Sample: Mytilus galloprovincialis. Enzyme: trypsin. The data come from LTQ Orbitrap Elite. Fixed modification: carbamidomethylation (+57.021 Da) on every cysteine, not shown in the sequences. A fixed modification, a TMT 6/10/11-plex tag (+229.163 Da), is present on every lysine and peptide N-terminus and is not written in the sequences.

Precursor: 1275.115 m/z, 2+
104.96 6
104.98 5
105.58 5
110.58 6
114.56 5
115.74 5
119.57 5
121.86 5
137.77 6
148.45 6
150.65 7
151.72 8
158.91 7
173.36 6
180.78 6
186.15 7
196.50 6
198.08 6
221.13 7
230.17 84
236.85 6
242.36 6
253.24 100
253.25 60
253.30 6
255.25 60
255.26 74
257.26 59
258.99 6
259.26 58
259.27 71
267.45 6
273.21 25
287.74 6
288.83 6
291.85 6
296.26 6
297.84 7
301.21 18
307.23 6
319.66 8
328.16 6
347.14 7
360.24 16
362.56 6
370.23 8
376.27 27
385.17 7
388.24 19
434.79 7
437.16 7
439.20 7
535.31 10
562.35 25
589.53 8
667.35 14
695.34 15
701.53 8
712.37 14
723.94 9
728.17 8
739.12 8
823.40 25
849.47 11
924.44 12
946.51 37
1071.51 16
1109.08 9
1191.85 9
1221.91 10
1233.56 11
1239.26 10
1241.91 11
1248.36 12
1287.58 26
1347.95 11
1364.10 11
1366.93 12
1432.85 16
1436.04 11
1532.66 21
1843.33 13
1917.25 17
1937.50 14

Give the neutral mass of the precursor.
First m/z − 1.00728, then × 2: 2548.215 Da.

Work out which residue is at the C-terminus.
Residue: lysine (K).

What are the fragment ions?
376.27: y1
562.35: y2
849.47: y5
946.51: y6
301.21: b1
388.24: b2
535.31: b3
695.34: b4
823.40: b5
924.44: b6
1071.51: b7
1287.58: b9
1532.66: b11
370.23: b2-18
273.21: a1
360.24: a2
667.35: a4
385.17: internal-PTGE
230.17: intact tag

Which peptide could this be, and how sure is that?
ASFCQTFSEMNAPTGEWK [very high]

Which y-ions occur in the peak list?
y1, y2, y5 and y6.

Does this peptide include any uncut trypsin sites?
No missed cleavages.

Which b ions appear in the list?
b1, b2, b3, b4, b5, b6, b7, b9 and b11.